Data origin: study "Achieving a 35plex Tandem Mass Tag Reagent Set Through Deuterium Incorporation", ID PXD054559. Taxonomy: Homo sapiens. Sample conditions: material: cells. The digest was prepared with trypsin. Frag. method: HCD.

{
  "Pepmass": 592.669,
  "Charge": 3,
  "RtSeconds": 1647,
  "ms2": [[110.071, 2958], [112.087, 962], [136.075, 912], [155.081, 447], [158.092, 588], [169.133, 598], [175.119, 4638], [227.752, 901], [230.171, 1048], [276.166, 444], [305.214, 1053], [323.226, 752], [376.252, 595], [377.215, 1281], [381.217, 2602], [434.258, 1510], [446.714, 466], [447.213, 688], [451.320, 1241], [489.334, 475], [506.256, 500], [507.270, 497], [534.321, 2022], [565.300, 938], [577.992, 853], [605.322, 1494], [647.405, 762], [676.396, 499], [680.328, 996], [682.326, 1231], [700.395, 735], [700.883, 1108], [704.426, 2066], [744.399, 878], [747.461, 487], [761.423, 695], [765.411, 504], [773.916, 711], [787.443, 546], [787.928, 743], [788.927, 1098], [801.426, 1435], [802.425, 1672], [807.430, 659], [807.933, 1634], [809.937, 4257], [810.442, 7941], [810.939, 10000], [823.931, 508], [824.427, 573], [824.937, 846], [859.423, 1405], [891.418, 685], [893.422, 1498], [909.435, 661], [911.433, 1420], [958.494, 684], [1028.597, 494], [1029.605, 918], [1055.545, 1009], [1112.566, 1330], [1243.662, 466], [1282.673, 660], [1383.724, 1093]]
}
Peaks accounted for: 175.12: y1 | 381.22: y6++ | 704.43: b5 | 534.32: b3 | 605.32: y5 | 859.42: y7-NH3 | 1112.57: y10-NH3 | 377.22: y3 | 700.88: y13++ | 1383.72: y13-NH3 | 305.21: cleaved tag | 1055.55: y9-NH3 | 112.09: Imm-R-NH3 | 565.30: y10++ | 744.40: y6-NH3 | 647.41: b4 | 700.40: b11++ | 761.42: y6 | 958.49: y8-NH3 | 1282.67: y12-NH3 | 376.25: b1 | 158.09: y1-NH3 | 506.26: y4 | 276.17: y2
Putative peptide: [TMTpro]-ATGLGPVDRVETTR
Match probability: 99%
Alternatives: none close
Mods: a TMTpro tag on the N-terminus
Molecular formula: C69[13C]7H131N21[15N]2O25
Calculated mass: 1774.9862 Da
Bond coverage: 10 of 13
Source protein: Phosphoribosylformylglycinamidine synthase (PFAS, O15067)
Protein positions: 110-123
Observed mass: 1774.985 Da
Residues the ladder does not order: T2-G3, P6-D8